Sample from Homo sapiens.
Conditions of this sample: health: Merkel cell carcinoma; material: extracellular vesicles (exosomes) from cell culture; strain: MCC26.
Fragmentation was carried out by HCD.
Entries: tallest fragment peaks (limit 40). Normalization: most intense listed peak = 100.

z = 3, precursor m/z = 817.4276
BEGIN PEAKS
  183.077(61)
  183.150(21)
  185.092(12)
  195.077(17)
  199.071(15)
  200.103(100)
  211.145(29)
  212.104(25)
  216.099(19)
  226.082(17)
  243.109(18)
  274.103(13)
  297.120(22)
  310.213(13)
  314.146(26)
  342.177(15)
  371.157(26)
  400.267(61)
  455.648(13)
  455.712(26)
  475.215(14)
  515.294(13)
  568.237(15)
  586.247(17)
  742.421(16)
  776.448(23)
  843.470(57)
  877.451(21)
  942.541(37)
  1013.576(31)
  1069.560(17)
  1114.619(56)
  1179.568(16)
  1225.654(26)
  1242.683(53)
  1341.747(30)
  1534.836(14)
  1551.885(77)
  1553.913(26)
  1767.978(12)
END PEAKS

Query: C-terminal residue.
K, lysine.

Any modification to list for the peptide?
Negative.

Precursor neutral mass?
M = (m/z − 1.00728) × 3 = 2449.261 Da.

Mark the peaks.
200.103: b2; 1551.885: y14; 400.267: y3; 183.077: b2-NH3; 843.470: y7; 1114.619: y10; 1242.683: y11; 942.541: y8; 1013.576: y9; 1341.747: y12; 211.145: int. PL; 314.146: b3; 371.157: int. PSGE; 1225.654: y11-NH3; 212.104: int. NP; 776.448: y14++; 297.120: b3-NH3; 183.150: int. PL-CO; 216.099: int. SQ; 243.109: int. QN; 586.247: int. PSGESQ; 742.421: y6; 515.294: y4; 274.103: int. SGE; 310.213: int. PLV; 185.092: int. PS

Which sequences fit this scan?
{"AQNPSGESQPLVQTAVTNIDRPK": 0.99}

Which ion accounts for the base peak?
Assignment for m/z 200.103: b2, i.e. the first 2 residues (AQ), charge 1+.